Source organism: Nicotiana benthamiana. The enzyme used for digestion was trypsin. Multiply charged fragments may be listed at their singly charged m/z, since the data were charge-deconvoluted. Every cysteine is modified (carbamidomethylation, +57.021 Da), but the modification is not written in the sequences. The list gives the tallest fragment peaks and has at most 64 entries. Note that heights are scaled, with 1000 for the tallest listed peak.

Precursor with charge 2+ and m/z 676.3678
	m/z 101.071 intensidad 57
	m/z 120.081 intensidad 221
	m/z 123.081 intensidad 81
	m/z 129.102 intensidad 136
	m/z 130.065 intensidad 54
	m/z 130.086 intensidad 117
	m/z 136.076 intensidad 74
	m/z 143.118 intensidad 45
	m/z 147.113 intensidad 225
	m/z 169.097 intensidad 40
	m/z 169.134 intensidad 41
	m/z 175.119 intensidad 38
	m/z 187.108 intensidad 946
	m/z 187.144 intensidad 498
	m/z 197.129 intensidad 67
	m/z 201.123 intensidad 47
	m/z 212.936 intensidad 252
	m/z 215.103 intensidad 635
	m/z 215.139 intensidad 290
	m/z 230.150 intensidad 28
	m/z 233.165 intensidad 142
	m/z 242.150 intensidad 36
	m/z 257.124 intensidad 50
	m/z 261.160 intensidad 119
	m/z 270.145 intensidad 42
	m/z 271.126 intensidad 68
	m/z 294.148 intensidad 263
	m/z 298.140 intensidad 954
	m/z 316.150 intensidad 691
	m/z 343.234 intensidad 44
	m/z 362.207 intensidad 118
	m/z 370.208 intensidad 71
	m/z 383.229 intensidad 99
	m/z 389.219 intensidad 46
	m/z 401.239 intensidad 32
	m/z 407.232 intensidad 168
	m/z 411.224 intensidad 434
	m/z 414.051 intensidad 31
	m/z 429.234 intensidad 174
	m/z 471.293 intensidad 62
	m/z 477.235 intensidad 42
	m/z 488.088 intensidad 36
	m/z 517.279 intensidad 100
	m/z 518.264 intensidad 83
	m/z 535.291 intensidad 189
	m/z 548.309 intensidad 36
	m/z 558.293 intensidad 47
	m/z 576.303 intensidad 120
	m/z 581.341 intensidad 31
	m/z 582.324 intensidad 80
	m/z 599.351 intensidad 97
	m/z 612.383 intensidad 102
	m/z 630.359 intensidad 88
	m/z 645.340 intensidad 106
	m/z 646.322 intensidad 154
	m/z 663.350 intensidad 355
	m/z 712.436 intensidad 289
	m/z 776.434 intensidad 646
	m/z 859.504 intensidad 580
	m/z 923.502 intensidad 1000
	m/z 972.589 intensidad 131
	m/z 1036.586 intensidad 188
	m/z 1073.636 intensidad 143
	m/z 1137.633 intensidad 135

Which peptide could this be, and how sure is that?
1. DVTLFIQQLM[Oxidation]K, probability 99%

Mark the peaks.
923.502 [y7] | 298.140 [b3-H2O] | 187.108 [a2] | 316.150 [b3] | 776.434 [y6] | 215.103 [b2] | 859.504 [y7-CH4SO] | 187.144 [internal TL-CO] | 411.224 [b4-H2O] | 663.350 [y5] | 215.139 [internal TL] | 712.436 [y6-CH4SO] | 294.148 [y2] | 147.113 [y1] | 120.081 [F immonium] | 535.291 [y4] | 1036.586 [y8] | 429.234 [b4] | 407.232 [y3] | 646.322 [y5-NH3] | 1073.636 [y9-CH4SO] | 233.165 [internal LF-CO] | 129.102 [y1-H2O] | 1137.633 [y9] | 972.589 [y8-CH4SO] | 576.303 [b5] | 261.160 [internal LF] | 362.207 [internal TLF] | 130.086 [y1-NH3] | 517.279 [y4-H2O] | 599.351 [y5-CH4SO] | 518.264 [y4-NH3] | 370.208 [internal IQQ] | 197.129 [internal TL-H2O] | 471.293 [y4-CH4SO] | 101.071 [Q immonium] | 257.124 [internal QQ] | 558.293 [b5-H2O] | 201.123 [internal VT] | 389.219 [y3-H2O] | 343.234 [y3-CH4SO] | 548.309 [a5] | 242.150 [internal IQ] | 401.239 [a4] | 230.150 [y2-CH4SO]

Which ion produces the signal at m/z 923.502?
You are looking at y7 at m/z 923.502, which corresponds to the last 7 residues (FIQQLMK), charge 1+.

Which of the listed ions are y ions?
y1, y2, y3, y4, y5, y6, y7, y8 and y9.